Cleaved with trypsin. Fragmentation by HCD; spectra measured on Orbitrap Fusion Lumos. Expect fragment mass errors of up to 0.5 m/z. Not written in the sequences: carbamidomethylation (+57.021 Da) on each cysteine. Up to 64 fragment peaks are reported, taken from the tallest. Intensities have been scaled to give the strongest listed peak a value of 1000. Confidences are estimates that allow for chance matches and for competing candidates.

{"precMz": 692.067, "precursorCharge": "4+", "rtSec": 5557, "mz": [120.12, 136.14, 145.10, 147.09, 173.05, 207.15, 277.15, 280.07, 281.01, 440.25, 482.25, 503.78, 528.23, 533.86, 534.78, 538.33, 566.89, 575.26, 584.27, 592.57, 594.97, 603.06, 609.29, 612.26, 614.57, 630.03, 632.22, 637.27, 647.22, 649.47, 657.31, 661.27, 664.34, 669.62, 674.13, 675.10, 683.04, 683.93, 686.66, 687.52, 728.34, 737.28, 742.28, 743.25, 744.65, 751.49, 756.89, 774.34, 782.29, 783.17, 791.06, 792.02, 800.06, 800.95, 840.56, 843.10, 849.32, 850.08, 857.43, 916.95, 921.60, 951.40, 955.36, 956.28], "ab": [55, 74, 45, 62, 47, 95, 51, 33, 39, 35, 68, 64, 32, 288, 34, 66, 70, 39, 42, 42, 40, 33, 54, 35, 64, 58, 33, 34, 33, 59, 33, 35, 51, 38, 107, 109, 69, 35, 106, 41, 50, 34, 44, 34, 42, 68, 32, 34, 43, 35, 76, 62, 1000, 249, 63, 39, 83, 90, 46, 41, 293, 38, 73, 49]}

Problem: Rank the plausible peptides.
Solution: TAFEYLDDIVPENYTHEGSQGHSR
Match probability: 99%

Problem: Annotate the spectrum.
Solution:
728.34,y7+
857.43,y8+ +E
686.66,y12++
751.49,y13++ +E
800.06,y14++ +P
533.86,y14+++
849.32,y15++ +V
173.05,b2+ +TA
612.26,b5+ +FEY
955.36,b8+ +LDD
675.10,y18-H2O+++
145.10,a2+
120.12,imm(F)
136.14,imm(Y)
956.28,b8+ iso1

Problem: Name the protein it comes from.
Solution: DNA-binding protein SMUBP-2 (Ighmbp2, P40694), residues 637 to 660.